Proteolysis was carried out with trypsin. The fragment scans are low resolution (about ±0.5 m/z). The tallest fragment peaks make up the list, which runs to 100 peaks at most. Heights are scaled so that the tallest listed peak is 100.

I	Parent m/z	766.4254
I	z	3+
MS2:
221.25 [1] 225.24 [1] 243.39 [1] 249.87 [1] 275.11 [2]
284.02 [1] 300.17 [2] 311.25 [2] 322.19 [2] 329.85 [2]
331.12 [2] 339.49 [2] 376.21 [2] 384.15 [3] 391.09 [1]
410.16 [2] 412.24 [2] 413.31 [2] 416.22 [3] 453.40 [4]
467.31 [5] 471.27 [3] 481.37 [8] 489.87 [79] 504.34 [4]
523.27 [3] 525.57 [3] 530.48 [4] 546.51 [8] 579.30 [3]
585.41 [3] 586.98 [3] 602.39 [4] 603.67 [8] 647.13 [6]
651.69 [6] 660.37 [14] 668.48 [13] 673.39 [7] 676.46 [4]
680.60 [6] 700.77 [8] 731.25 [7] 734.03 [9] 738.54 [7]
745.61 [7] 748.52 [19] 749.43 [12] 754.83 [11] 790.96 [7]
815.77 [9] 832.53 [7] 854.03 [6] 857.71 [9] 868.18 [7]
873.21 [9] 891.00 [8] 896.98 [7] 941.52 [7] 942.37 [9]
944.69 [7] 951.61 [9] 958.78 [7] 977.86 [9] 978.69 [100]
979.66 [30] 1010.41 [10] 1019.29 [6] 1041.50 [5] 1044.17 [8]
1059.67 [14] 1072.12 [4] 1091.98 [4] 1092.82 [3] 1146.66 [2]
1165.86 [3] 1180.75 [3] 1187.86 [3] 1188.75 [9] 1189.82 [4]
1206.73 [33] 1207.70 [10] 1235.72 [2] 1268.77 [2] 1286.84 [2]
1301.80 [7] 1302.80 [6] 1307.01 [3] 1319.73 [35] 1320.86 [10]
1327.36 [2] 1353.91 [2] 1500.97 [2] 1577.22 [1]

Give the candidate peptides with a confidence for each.
LFSIGEALIDFIPNVTNANLK(+8) (very strong, 99%)

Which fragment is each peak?
453.40: y4
489.87: y9^2
530.48: b10^2
546.51: y10^2
660.37: b12^2
668.48: y6
734.03: y13^2
815.77: b15^2
944.69: b9
958.78: b18^2
978.69: y9
979.66: y9 13C
1010.41: y19-H2O^2
1019.29: y19^2
1059.67: b10
1072.12: b20^2
1188.75: b11-H2O
1189.82: b11-H2O 13C
1206.73: b11
1207.70: b11 13C
1301.80: b12-H2O
1302.80: b12-H2O 13C
1319.73: b12
1320.86: b12 13C

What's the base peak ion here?
m/z 978.69 is due to y9, that is, the last 9 residues (PNVTNANLK), charge 1+.

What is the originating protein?
Uncharacterized protein (NWMN_1947, A0A0H3K9I5), residues 4 to 24.

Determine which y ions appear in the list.
y4, y6, y9, y10, y13 and y19.